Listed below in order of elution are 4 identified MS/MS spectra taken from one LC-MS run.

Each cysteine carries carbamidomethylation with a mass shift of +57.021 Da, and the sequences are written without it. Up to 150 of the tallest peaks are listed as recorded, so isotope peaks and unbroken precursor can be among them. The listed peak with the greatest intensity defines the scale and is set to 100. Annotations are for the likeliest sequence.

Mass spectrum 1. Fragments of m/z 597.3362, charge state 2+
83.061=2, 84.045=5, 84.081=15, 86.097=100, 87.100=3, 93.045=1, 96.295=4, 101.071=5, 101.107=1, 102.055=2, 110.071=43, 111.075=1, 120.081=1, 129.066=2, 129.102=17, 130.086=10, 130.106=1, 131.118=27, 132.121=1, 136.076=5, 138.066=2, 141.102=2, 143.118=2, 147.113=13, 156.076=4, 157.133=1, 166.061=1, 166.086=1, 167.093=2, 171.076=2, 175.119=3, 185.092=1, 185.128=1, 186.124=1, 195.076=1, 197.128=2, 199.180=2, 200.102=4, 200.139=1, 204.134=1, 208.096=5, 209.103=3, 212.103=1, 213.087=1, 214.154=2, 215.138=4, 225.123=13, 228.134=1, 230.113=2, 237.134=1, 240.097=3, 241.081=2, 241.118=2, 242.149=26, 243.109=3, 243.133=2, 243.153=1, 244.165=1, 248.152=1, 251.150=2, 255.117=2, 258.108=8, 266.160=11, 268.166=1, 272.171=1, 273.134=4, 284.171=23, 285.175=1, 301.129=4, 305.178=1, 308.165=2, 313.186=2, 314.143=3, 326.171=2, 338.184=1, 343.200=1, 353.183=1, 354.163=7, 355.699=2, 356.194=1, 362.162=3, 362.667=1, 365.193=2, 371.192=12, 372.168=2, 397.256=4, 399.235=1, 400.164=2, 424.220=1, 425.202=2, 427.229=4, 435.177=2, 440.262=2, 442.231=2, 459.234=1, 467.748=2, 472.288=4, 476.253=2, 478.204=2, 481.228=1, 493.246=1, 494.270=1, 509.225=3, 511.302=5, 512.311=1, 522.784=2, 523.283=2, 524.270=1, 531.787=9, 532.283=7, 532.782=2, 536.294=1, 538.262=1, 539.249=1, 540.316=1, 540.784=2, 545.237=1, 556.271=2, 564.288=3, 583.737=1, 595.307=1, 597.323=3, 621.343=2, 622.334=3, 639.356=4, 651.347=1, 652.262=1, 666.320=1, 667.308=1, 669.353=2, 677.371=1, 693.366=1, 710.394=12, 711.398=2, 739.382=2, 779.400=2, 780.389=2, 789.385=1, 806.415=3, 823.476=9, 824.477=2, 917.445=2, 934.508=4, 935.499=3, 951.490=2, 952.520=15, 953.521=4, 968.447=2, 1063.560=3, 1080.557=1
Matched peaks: 84.05 [imm. E-H2O], 84.08 [imm. K-NH3], 86.10 [imm. L/I], 87.10 [imm. L/I isotope], 101.07 [imm. Q], 101.11 [imm. K], 102.06 [imm. E], 110.07 [imm. H], 111.08 [imm. H isotope], 129.10 [y1-H2O], 130.09 [y1-NH3], 130.11 [y1-H2O isotope], 147.11 [y1], 157.13 [LA-CO internal], 185.13 [LA internal], 200.10 [AQ internal], 200.14 [NI-CO internal], 214.15 [a2], 215.14 [EL-CO internal], 225.12 [b2-NH3], 228.13 [NI internal], 230.11 [QE-CO internal], 240.10 [QE-H2O internal], 242.15 [b2], 243.11 [QN internal], 243.13 [EL internal], 243.15 [b2 isotope], 251.15 [IH internal], 258.11 [QE internal], 266.16 [y2-H2O], 284.17 [y2], 285.18 [y2 isotope], 313.19 [LAQ internal], 314.14 [AQN internal], 343.20 [a3], 353.18 [b3-H2O], 354.16 [b3-NH3], 355.70 [y6 2+], 356.19 [QNI internal], 365.19 [NIH internal], 371.19 [b3], 397.26 [y3], 427.23 [LAQN internal], 442.23 [QELA internal], 494.27 [y4-NH3], 511.30 [y4], 531.79 [y9-H2O 2+], 622.33 [y5-NH3], 639.36 [y5], 693.37 [y6-NH3], 710.39 [y6], 711.40 [y6 isotope], 779.40 [b7-H2O], 780.39 [b7-NH3], 823.48 [y7], 824.48 [y7 isotope], 934.51 [y8-H2O], 935.50 [y8-NH3], 952.52 [y8], 953.52 [y8 isotope], 1063.56 [y9-NH3]
Peptide call: IQELAQNIHK (confidence 0.99)
Modified residues: none | Precursor mass error: +1.2 ppm

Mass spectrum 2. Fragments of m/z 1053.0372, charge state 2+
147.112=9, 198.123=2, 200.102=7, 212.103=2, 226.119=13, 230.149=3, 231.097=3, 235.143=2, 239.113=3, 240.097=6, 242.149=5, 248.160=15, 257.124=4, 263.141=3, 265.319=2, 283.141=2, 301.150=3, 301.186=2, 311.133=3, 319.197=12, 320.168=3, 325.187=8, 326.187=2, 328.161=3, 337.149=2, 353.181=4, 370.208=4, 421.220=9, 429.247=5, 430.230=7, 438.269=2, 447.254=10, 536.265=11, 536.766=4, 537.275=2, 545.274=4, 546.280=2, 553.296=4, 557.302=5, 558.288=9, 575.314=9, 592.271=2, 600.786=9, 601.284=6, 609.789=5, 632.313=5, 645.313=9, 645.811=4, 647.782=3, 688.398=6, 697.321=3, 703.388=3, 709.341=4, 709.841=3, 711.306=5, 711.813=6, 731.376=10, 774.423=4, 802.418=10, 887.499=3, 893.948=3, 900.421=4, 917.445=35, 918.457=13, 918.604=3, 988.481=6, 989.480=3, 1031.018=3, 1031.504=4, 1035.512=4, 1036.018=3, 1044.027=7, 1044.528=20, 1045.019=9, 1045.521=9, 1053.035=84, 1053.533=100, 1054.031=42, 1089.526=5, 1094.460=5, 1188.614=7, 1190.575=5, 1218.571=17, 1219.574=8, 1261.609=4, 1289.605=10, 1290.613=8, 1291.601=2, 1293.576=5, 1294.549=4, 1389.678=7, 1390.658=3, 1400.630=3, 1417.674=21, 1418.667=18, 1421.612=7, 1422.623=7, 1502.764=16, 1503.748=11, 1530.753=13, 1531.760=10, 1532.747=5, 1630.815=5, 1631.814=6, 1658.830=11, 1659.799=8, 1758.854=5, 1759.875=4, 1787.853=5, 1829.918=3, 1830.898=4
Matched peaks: 147.11 [y1], 200.10 [AQ internal], 212.10 [PN internal], 230.15 [y2-H2O], 231.10 [TE internal], 242.15 [QI internal], 248.16 [y2], 257.12 [QQ internal], 283.14 [QAT-H2O internal], 301.15 [QAT internal], 301.19 [y3-H2O], 319.20 [y3], 320.17 [b2], 328.16 [QQA internal], 370.21 [QIQ internal], 421.22 [b3], 429.25 [y4-H2O], 430.23 [y4-NH3], 447.25 [y4], 536.27 [b10-H2O 2+], 536.77 [b10-H2O 2+ isotope], 545.27 [b10 2+], 557.30 [y5-H2O], 558.29 [y5-NH3], 575.31 [y5], 600.79 [b11-H2O 2+], 601.28 [b11-H2O 2+ isotope], 609.79 [b11 2+], 632.31 [b5], 645.31 [b12 2+], 645.81 [b12 2+ isotope], 688.40 [y6], 703.39 [a6], 709.34 [b13 2+], 709.84 [b13 2+ isotope], 731.38 [b6], 774.42 [a7], 802.42 [b7], 887.50 [y8], 893.95 [b16 2+], 900.42 [b8-NH3], 917.45 [b8], 988.48 [b9], 989.48 [b9 isotope], 1044.03 [precursor-H2O 2+], 1044.53 [precursor-NH3 2+], 1053.04 [precursor 2+], 1053.53 [precursor 2+ isotope], 1054.03 [precursor 2+ 2nd isotope], 1089.53 [b10], 1188.61 [y11], 1190.58 [a11], 1218.57 [b11], 1219.57 [b11 isotope], 1261.61 [a12], 1289.61 [b12], 1290.61 [b12 isotope], 1389.68 [a13], 1400.63 [b13-NH3], 1417.67 [b13], 1418.67 [b13 isotope], 1502.76 [a14], 1530.75 [b14], 1531.76 [b14 isotope], 1630.82 [a15], 1631.81 [a15 isotope], 1658.83 [b15]
Peptide call: RYTPNVADATEAQIQQATK (confidence 0.99)
Modified residues: none | Precursor mass error: +2.4 ppm

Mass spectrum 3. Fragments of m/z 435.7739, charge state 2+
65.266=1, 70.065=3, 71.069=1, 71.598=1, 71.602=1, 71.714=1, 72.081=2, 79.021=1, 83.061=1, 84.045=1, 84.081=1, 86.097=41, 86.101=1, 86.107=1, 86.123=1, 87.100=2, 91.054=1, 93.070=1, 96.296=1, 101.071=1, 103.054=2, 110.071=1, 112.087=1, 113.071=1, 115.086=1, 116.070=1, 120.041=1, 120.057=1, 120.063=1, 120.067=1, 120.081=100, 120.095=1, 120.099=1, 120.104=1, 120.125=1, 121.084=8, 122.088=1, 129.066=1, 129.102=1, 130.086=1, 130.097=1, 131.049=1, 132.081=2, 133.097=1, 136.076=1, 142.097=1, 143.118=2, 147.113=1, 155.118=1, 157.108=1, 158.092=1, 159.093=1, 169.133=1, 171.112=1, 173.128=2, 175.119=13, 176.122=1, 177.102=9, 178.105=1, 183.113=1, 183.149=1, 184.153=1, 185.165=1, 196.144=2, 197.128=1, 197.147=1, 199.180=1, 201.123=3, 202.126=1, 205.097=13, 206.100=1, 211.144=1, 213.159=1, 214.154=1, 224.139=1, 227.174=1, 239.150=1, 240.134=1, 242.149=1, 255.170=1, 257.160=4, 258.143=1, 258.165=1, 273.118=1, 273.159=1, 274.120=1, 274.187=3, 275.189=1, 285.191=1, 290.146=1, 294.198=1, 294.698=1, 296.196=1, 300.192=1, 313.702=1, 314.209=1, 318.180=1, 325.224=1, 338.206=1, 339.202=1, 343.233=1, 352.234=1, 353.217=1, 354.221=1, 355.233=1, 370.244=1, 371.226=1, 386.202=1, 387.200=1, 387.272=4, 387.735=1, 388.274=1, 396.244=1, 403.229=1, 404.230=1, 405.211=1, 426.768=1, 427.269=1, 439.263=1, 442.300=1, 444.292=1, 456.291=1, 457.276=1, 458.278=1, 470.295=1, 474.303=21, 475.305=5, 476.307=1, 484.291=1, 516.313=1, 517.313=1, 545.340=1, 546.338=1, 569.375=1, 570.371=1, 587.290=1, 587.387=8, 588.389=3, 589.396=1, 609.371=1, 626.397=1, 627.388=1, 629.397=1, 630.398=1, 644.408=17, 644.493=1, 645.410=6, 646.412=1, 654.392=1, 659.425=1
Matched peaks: 84.05 [imm. Q-NH3], 86.10 [imm. L/I], 101.07 [a1], 112.09 [imm. R-NH3], 157.11 [y1-H2O], 158.09 [y1-NH3], 175.12 [y1], 176.12 [y1 isotope], 214.15 [a2], 224.14 [b2-H2O], 242.15 [b2], 273.12 [y2-NH3], 290.15 [y2], 338.21 [b3-NH3], 355.23 [b3], 386.20 [y3-NH3], 403.23 [y3], 404.23 [y3 isotope], 426.77 [precursor-H2O 2+], 427.27 [precursor-H2O 2+ isotope], 516.31 [y4], 517.31 [y4 isotope], 629.40 [y5], 630.40 [y5 isotope]
Peptide call: QLLLLDR (confidence 0.99)
Modified residues: none | Precursor mass error: -0.2 ppm

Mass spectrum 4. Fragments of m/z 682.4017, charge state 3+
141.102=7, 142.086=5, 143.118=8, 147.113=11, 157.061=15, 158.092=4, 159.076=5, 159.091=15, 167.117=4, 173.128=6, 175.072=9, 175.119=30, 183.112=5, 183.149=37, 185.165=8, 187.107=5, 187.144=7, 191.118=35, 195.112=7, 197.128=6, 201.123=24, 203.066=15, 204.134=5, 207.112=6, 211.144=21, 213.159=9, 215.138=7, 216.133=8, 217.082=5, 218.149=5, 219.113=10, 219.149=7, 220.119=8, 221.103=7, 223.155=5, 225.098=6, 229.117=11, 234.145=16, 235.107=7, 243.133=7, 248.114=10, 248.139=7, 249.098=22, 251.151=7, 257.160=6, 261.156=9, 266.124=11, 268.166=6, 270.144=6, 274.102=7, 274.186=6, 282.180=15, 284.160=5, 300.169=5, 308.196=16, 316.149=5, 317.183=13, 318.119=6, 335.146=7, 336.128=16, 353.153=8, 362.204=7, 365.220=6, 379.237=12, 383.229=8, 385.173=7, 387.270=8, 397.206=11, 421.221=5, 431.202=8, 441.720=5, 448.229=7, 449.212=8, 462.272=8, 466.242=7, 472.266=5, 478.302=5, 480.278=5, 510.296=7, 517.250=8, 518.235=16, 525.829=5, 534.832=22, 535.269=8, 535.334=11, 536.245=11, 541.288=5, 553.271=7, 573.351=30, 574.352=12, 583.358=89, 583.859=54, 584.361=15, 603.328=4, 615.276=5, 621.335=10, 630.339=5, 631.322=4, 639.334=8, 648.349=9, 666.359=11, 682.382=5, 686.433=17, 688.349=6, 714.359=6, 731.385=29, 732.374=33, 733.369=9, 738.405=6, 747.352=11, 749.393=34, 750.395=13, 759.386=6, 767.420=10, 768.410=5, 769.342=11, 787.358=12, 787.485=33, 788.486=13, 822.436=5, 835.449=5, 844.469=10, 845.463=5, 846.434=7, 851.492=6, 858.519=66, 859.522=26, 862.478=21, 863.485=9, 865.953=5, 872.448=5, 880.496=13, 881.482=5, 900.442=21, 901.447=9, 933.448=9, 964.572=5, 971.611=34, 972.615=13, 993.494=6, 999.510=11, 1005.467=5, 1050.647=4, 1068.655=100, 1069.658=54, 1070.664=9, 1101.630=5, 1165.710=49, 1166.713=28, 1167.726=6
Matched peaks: 158.09 [y1-NH3], 159.09 [imm. W], 167.12 [PP-CO internal], 173.13 [SL-CO internal], 175.12 [y1], 183.11 [SL-H2O internal], 183.15 [LP-CO internal], 185.17 [LV-CO internal], 187.14 [LT-CO internal], 195.11 [PP internal], 197.13 [LT-H2O internal], 201.12 [SL internal], 211.14 [LP internal], 213.16 [LV internal], 215.14 [LT internal], 225.10 [HS internal], 248.11 [b2-H2O], 249.10 [b2-NH3], 257.16 [y2-NH3], 266.12 [b2], 274.19 [y2], 282.18 [PLA internal], 300.17 [IW internal], 308.20 [LPP internal], 335.15 [b3-H2O], 336.13 [b3-NH3], 353.15 [b3], 383.23 [PLAT internal], 387.27 [y3], 448.23 [b4-H2O], 449.21 [b4-NH3], 466.24 [b4], 480.28 [PPLAT internal], 525.83 [y9-H2O 2+], 534.83 [y9 2+], 535.27 [b5-H2O], 535.33 [y9 2+ isotope], 536.25 [b5-NH3], 553.27 [b5], 573.35 [y4], 574.35 [y4 isotope], 583.36 [y10 2+], 583.86 [y10 2+ isotope], 584.36 [y10 2+ 2nd isotope], 648.35 [b6-H2O], 666.36 [b6], 686.43 [y5], 749.39 [b7-H2O], 750.40 [b7-H2O isotope], 787.49 [y6], 788.49 [y6 isotope], 858.52 [y7], 859.52 [y7 isotope], 862.48 [b8-H2O], 863.49 [b8-H2O isotope], 880.50 [b8], 971.61 [y8], 972.62 [y8 isotope], 1050.65 [y9-H2O], 1068.66 [y9], 1069.66 [y9 isotope], 1070.66 [y9 2nd isotope], 1165.71 [y10], 1166.71 [y10 isotope], 1167.73 [y10 2nd isotope]
Peptide call: QHSLSLTLPPLATIWLVR (confidence 0.99)
Modified residues: none | Precursor mass error: -0.0 ppm
Likely interfering peptide: SDLSADINEHLIVELYSK (3+), giving 147.11 [y1], 203.07 [b2], 234.15 [y2], 316.15 [b3], 397.21 [y3], 639.33 [y5], 738.41 [y6], 851.49 [y7], 964.57 [y8], 1101.63 [y9]

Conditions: organism=Escherichia coli. Enzymatic digestion was performed using trypsin. Spectra were acquired by HCD fragmentation; the instrument was Q Exactive.